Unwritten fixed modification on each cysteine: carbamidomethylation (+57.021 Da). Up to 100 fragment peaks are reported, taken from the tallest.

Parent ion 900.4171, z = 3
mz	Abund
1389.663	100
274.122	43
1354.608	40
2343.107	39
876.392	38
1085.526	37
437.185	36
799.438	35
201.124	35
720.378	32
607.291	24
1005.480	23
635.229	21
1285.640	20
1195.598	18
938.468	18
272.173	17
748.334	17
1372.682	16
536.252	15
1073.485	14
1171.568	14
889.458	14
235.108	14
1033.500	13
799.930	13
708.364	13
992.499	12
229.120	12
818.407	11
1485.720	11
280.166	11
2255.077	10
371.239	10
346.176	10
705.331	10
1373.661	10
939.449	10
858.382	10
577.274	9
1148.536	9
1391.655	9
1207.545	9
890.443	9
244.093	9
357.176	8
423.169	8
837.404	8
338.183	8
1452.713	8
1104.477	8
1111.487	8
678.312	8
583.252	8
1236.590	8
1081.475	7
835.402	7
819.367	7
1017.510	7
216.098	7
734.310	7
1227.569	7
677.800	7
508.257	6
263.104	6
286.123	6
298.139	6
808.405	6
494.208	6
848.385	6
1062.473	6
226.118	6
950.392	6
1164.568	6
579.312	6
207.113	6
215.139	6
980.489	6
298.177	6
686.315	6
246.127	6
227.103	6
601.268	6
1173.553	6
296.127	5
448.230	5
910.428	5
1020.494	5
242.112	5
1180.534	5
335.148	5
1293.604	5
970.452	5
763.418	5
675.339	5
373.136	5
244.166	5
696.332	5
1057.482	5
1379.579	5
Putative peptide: YM[Oxidation]AETCQPLSLPGSMQALQELCR
Chance of being right: 90%
Explained intensity: 15%
Backbone bonds with an ion: 9 of 22
Species: Danio rerio
Measured neutral mass: 2698.229 Da
Ions assigned: 335.15 = y(2) +CR | 448.23 = y(3) +L | 577.27 = y(4) +E | 705.33 = y(5) +Q | 818.41 = y(6) +L | 889.46 = y(7) +A | 1017.51 = y(8) +Q | 1148.54 = y(9) +M | 1389.66 = y(12) +PGS | 686.32 = y(12)-H2O^2+ | 1485.72 = y(13)-NH3

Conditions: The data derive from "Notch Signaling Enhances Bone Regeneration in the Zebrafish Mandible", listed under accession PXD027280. The sample is from Danio rerio. Digest: trypsin. The mass spectrometer was Q Exactive HF. Fragment peaks have been charge-reduced to 1+ wherever their charge could be determined.